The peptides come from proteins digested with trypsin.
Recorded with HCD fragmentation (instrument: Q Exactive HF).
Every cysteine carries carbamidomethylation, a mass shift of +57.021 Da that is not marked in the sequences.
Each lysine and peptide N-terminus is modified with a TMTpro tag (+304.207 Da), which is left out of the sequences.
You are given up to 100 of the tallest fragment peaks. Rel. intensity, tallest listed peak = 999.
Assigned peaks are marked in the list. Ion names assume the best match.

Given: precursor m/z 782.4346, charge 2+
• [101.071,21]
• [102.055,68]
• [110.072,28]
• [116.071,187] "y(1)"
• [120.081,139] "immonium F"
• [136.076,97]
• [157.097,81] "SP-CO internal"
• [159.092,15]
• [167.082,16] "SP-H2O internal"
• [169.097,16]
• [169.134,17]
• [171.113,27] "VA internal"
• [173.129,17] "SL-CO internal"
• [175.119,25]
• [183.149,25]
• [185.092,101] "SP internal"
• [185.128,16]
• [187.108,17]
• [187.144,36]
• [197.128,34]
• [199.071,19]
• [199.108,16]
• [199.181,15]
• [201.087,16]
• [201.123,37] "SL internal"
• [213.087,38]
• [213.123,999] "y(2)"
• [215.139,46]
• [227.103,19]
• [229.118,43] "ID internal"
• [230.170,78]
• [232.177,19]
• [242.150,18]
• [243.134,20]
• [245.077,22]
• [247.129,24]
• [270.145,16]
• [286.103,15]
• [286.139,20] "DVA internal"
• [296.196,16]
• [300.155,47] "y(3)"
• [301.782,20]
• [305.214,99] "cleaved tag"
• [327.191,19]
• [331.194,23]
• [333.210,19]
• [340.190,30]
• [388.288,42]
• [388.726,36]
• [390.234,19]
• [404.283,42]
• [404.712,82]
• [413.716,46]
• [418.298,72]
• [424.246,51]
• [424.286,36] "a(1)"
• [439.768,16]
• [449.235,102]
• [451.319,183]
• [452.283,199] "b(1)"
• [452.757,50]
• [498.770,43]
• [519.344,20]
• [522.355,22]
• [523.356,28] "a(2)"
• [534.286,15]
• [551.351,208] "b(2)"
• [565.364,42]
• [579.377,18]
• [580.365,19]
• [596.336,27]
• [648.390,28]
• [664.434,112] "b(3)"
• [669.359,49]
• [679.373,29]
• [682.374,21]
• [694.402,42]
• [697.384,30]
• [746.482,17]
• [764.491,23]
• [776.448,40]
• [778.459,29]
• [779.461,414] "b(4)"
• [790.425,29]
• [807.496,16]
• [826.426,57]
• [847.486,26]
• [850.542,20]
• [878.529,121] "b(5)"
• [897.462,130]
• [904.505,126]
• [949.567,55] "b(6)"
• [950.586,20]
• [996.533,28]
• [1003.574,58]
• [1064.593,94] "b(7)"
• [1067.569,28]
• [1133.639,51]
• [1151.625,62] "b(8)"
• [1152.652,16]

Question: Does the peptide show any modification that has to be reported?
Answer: Yes. To be listed: deamidation on N7.

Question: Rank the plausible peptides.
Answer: FVIDVAN[+0.9840]SLSPP, almost certain

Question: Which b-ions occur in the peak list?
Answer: b1, b2, b3, b4, b5, b6, b7 and b8.

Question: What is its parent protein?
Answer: Probable cinnamyl alcohol dehydrogenase 9 (CAD9, P42734), residues 349 to 360 (shared; other genes: 1).

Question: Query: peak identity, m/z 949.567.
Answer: At m/z 949.567 the ion is b(6), which denotes the first 6 residues (FVIDVA), charge 1+.

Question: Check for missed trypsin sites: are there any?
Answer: No missed sites.